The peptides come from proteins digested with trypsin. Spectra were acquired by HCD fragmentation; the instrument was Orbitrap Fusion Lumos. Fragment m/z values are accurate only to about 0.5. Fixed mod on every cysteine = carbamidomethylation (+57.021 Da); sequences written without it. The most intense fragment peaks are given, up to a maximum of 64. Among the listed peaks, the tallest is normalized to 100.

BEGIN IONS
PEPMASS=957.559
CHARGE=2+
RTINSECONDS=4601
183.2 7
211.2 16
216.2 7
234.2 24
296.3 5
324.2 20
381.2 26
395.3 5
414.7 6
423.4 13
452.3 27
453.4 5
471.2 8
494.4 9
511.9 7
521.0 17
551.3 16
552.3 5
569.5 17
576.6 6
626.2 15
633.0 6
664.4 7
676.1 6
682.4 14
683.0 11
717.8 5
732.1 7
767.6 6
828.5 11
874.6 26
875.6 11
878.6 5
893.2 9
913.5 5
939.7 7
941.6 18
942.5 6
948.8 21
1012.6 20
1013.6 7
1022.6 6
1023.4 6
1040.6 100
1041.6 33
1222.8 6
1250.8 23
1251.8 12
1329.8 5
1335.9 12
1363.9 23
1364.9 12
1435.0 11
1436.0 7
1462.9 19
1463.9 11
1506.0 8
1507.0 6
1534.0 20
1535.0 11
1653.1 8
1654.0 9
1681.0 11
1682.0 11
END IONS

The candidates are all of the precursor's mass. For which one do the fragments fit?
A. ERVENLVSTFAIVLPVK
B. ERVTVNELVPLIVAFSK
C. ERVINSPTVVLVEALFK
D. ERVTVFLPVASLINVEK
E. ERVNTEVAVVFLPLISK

The answer is B. b and y ions matched to peaks: 2 for A, 23 for B, 1 for C, 6 for D and 4 for E.

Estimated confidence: firm
Peak annotations: {"y2-H2O": 216.2, "y2": 234.2, "y3": 381.2, "y4": 452.3, "y4 isotope": 453.4, "b9^2+": 521.0, "y5": 551.3, "y5 isotope": 552.3, "b10^2+": 569.5, "b11^2+": 626.2, "y6": 664.4, "b6-NH3": 682.4, "b13^2+": 732.1, "b14^2+": 767.6, "b7": 828.5, "y8": 874.6, "y8 isotope": 875.6, "y16^2+": 893.2, "a8": 913.5, "b8": 941.6, "b8 isotope": 942.5, "precursor-H2O^2+": 948.8, "a9": 1012.6, "b9-H2O": 1022.6, "b9": 1040.6, "b9 isotope": 1041.6, "a11": 1222.8, "b11": 1250.8, "b11 isotope": 1251.8, "y12": 1329.8, "b12": 1363.9, "b12 isotope": 1364.9, "a13": 1435.0, "b13": 1462.9, "b13 isotope": 1463.9, "a14": 1506.0, "b14": 1534.0, "b14 isotope": 1535.0, "a15": 1653.1, "b15": 1681.0, "b15 isotope": 1682.0}